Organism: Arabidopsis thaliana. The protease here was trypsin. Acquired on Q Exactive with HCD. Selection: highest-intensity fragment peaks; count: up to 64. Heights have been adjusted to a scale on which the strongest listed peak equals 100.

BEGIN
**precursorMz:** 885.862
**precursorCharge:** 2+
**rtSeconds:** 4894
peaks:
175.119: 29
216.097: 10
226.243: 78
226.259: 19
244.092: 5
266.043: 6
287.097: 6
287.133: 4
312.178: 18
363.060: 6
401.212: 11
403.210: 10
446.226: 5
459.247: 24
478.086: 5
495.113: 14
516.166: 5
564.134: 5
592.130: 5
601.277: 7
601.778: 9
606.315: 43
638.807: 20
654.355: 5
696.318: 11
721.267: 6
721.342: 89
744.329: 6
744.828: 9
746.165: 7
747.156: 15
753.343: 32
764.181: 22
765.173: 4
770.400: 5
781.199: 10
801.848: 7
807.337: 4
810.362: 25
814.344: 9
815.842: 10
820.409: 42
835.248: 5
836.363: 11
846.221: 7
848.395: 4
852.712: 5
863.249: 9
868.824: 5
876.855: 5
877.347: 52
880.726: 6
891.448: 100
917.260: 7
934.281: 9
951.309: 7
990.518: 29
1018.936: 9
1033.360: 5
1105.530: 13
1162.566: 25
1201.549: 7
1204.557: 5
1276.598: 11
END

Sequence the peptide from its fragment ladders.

For precursor m/z 885.862 and charge 2+: neutral mass 1769.709 Da.

For the y series, read from the C-terminus and start from water plus a proton (19.018):
y1 175.119: +156.101 = R
y2 312.178: +137.059 = H
y3 459.247: +147.069 = F
y4 606.315: +147.068 = F
y5 721.342: +115.027 = D
y6 820.409: +99.067 = V
y7 891.448: +71.039 = A
y8 990.518: +99.070 = V
y9 1105.530: +115.012 = D
y10 1162.566: +57.036 = G
y11 1276.598: +114.032 = N
Whole peptide (MH+) minus the last y ion: 494.12 = residues not identified by this step

b series, reading in from the N-terminus, initial value a proton (1.007):
b? 266.043: +265.036 = residues not identified by this step
b? 495.113: +229.070 = perhaps D + N (order unknown)
b? 781.199: +286.086 = residues not identified by this step
b? 951.309: +170.110 = perhaps A + V, or G + L/I (order unknown)

Result: [gap 265.036][gap 229.070]NGDVAVDFFHR, incomplete where a mass is shown.

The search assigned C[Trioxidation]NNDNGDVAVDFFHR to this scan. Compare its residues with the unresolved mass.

C[Trioxidation]N accounts for the 265.036 gap (calc. 265.037).
ND accounts for the 229.070 gap (calc. 229.070).
The peptide's calculated mass is 1769.706 Da.

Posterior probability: 0.90
Peak annotations: 175.119 (y1); 266.043 (b2); 287.097 (int. DNG); 312.178 (y2); 363.060 (b3-17); 446.226 (y7^2); 459.247 (y3); 478.086 (b4-17); 495.113 (b4); 592.130 (b5-17); 606.315 (y4); 638.807 (y11^2); 696.318 (y12^2); 721.342 (y5); 744.329 (y13-18^2); 744.828 (y13-17^2); 753.343 (y13^2); 764.181 (b7-17); 781.199 (b7); 801.848 (y14-17^2); 810.362 (y14^2); 820.409 (y6); 863.249 (b8-17); 876.855 (p-18^2); 877.347 (p-17^2); 891.448 (y7); 934.281 (b9-17); 951.309 (b9); 990.518 (y8); 1033.360 (b10-17); 1105.530 (y9); 1162.566 (y10); 1276.598 (y11)